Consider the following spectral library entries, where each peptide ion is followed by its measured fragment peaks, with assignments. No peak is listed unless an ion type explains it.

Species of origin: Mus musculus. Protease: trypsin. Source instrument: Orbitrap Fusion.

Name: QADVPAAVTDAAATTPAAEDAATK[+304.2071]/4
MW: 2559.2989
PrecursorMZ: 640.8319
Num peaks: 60
115.087 8 internal AA-CO
141.103 30 internal PA-CO
143.082 10 internal AA
155.082 13 internal AT-H2O
159.077 11 internal AD-CO
169.098 36 internal PA
171.113 7 internal AV
173.093 9 internal AT
183.077 7 b(2)-NH3
187.072 10 internal AD
200.104 16 b(2)
201.088 11 internal AE
217.083 28 internal TD
240.135 59 internal PAA
252.135 6 internal TPA-H2O
258.109 11 internal DAA
270.146 9 internal TPA
276.689 15 y(2)²⁺
288.120 18 internal TDA
297.120 24 b(3)-H2O
298.104 15 b(3)-NH3
305.216 20 whole tag
315.131 30 b(3)
316.115 12 internal AED
316.151 10 internal VTD
339.204 18 internal VPAA
341.183 8 internal TPAA
369.178 50 internal PAAE
387.152 9 internal AAED
396.189 27 b(4)-H2O
397.173 11 b(4)-NH3
414.200 34 b(4)
440.252 9 internal PAAVT
451.322 81 y(1)
484.206 37 internal PAAED
531.794 12 y(8)-H2O²⁺
534.357 10 y(2)-H2O
552.370 100 y(2)
555.278 10 internal PAAVTD
564.279 11 b(6)-H2O
580.319 18 y(9)-H2O²⁺
582.290 21 b(6)
589.326 9 y(9)²⁺
605.395 21 y(3)-H2O
623.407 33 y(3)
635.317 23 b(7)-H2O
636.299 12 b(7)-NH3
653.328 74 b(7)
676.434 11 y(4)-H2O
694.445 18 y(4)
752.396 23 b(8)
791.462 16 y(5)-H2O
809.471 19 y(5)
920.503 12 y(6)-H2O
950.457 8 b(10)-H2O
991.540 8 y(7)-H2O
1009.552 12 y(7)
1159.633 9 y(9)-H2O
1160.639 9 y(9)-H2O 13C
1177.644 12 y(9)
Estimated confidence: firm, 99%